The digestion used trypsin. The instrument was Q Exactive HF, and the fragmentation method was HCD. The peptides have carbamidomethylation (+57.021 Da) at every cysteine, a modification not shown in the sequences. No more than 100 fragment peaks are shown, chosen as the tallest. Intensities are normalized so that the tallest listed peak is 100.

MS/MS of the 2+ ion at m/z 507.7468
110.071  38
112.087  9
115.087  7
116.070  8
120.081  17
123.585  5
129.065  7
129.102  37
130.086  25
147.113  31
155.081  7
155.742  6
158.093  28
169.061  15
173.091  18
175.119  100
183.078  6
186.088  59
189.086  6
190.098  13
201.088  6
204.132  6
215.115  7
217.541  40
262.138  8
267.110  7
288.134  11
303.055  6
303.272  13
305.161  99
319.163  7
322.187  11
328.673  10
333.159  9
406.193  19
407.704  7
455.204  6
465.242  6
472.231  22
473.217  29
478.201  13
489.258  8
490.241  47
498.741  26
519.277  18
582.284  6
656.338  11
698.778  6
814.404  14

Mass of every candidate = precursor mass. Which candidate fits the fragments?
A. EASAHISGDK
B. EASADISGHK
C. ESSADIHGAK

Answer: A, EASAHISGDK.

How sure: confident
Ions assigned:
| m/z | ion |
|---|---|
| 147.113 | y1 |
| 262.138 | y2 |
| 319.163 | y3 |
| 406.193 | y4 |
| 519.277 | y5 |
| 656.338 | y6 |
| 328.673 | y6++ |
| 814.404 | y8 |
| 407.704 | y8++ |
| 201.088 | b2 |
| 129.102 | y1-H2O |
| 130.086 | y1-NH3 |
| 183.078 | b2-H2O |
| 478.201 | b5-H2O |
| 173.091 | a2 |
| 498.741 | prec-H2O++ |
| 322.187 | internal-AHI |
| 110.071 | Imm-H |